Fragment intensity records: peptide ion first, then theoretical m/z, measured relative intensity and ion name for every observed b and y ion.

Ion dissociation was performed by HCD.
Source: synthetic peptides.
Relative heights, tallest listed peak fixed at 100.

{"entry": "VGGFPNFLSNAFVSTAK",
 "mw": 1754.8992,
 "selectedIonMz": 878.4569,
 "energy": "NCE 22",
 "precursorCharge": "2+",
 "mz": [147.113, 214.119, 218.150, 319.198, 361.187, 406.230, 458.240, 505.298, 572.283, 652.366, 698.367, 719.351, 723.404, 771.901, 800.412, 828.923, 832.435, 837.446, 919.467, 924.479, 1033.510, 1037.563, 1104.547, 1184.631, 1251.616, 1298.674, 1350.684, 1395.727],
 "height": [2, 3, 2, 3, 17, 13, 4, 11, 3, 4, 100, 7, 14, 7, 7, 3, 7, 11, 7, 20, 5, 16, 3, 5, 5, 7, 5, 33],
 "assignment": ["y1", "b3", "y2", "y3", "b4", "y4", "b5", "y5", "b6", "y6", "y13++", "b7", "y7", "y14++", "y15++", "y16++", "b8", "y8", "b9", "y9", "b10", "y10", "b11", "y11", "b12", "y12", "b13", "y13"]}

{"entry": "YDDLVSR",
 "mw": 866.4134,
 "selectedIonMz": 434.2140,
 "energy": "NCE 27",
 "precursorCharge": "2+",
 "mz": [175.119, 262.151, 279.098, 361.219, 394.124, 474.303, 507.209, 589.330, 704.357],
 "height": [5, 19, 25, 38, 25, 31, 2, 100, 82],
 "assignment": ["y1", "y2", "b2", "y3", "b3", "y4", "b4", "y5", "y6"]}

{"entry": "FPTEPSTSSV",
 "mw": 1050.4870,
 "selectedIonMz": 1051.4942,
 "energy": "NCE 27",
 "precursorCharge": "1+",
 "mz": [245.128, 346.176, 393.198, 475.219, 480.230, 572.271, 577.283, 659.304, 706.325, 760.351, 807.373, 847.383, 904.426, 934.415],
 "height": [3, 2, 2, 17, 2, 3, 100, 7, 8, 9, 3, 10, 12, 7],
 "assignment": ["b2", "b3", "y4", "b4", "y5", "b5", "y6", "b6", "y7", "b7", "y8", "b8", "y9", "b9"]}

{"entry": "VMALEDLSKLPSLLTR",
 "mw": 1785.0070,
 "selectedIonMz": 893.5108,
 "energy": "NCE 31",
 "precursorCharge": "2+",
 "mz": [175.119, 231.116, 302.153, 659.307, 686.420, 742.938, 772.391, 778.456, 799.504, 843.977, 927.599, 987.518, 1014.631, 1100.602, 1127.715, 1242.742, 1371.784],
 "height": [6, 28, 53, 18, 100, 18, 7, 31, 54, 17, 35, 7, 67, 23, 26, 39, 32],
 "assignment": ["y1", "b2", "b3", "b6", "y6", "y13++", "b7", "y14++", "y7", "y15++", "y8", "b9", "y9", "b10", "y10", "y11", "y12"]}

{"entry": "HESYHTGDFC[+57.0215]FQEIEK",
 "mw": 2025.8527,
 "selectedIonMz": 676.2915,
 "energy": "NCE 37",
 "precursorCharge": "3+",
 "mz": [147.113, 259.106, 267.109, 276.155, 327.635, 354.141, 378.159, 389.239, 406.670, 464.183, 517.204, 518.282, 537.717, 617.733, 646.341, 654.263, 691.267, 755.311, 793.409, 819.818, 927.359, 953.440, 1074.427, 1100.508, 1215.535, 1234.458, 1272.557, 1373.604, 1381.527],
 "height": [52, 5, 90, 33, 50, 25, 27, 23, 12, 100, 67, 27, 49, 70, 20, 31, 24, 22, 27, 6, 32, 19, 16, 13, 4, 9, 13, 6, 11],
 "assignment": ["y1", "b4++", "b2", "y2", "b5++", "b3", "b6++", "y3", "b7++", "b8++", "b4", "y4", "b9++", "b10++", "y5", "b5", "b11++", "b6", "y6", "b13++", "b8", "y7", "b9", "y8", "y9", "b10", "y10", "y11", "b11"]}

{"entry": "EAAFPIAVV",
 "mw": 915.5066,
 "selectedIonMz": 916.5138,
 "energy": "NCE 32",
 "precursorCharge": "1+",
 "mz": [201.087, 217.155, 272.124, 288.192, 419.193, 498.329, 516.245, 629.329, 645.397, 700.366, 799.435],
 "height": [13, 7, 67, 16, 19, 100, 19, 8, 11, 8, 7],
 "assignment": ["b2", "y2", "b3", "y3", "b4", "y5", "b5", "b6", "y6", "b7", "b8"]}